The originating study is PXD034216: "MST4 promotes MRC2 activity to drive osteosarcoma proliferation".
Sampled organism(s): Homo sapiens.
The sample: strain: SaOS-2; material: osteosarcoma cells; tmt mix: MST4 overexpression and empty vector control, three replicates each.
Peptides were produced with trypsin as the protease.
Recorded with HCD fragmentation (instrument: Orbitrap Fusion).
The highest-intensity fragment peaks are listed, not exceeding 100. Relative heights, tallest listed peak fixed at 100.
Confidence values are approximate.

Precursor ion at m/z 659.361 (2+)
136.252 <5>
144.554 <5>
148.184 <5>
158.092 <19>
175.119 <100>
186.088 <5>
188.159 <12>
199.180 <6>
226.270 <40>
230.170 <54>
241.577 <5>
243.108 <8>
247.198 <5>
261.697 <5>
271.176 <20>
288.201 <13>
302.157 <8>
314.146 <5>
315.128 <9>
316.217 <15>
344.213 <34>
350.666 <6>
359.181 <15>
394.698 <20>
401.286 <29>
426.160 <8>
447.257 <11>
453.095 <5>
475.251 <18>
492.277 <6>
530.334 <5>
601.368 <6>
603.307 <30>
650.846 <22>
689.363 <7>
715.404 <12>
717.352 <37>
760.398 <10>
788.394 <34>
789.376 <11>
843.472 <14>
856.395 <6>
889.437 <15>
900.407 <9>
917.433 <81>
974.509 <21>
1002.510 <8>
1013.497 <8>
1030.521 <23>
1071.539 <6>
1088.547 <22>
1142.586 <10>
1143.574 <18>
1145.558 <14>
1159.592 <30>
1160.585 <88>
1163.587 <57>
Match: [+229.1629]-NMQNAEIIR
Estimated confidence: 99%
Molecular formula: C52[13C]4H97N16[15N]O17S
Calculated mass: 1316.7074 Da
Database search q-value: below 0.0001
Source protein: Cohesin subunit SA-1 (STAG1, Q8WVM7)
Residues: 141-149
Organism: Homo sapiens
Measured neutral mass: 1316.707 Da
Interpreted peaks: 175.119 (y1+), 917.433 (b6+), 230.170 (intact tag), 717.352 (b4+), 344.213 (b1+), 788.394 (b5+), 603.307 (b3+), 401.286 (y3+), 1030.521 (b7+), 650.846 (p-NH3++), 974.509 (y8+), 271.176 (y2-NH3+), 158.092 (y1-NH3+), 475.251 (b2+), 889.437 (a6+), 316.217 (a1+), 843.472 (y7+), 288.201 (y2+), 715.404 (y6+), 447.257 (a2+), 760.398 (a5+), 315.128 (int NAE), 900.407 (b6-NH3+), 243.108 (int QN), 1013.497 (b7-NH3+), 689.363 (a4+), 601.368 (y5+), 530.334 (y4+), 186.088 (int NA), 314.146 (int QNA)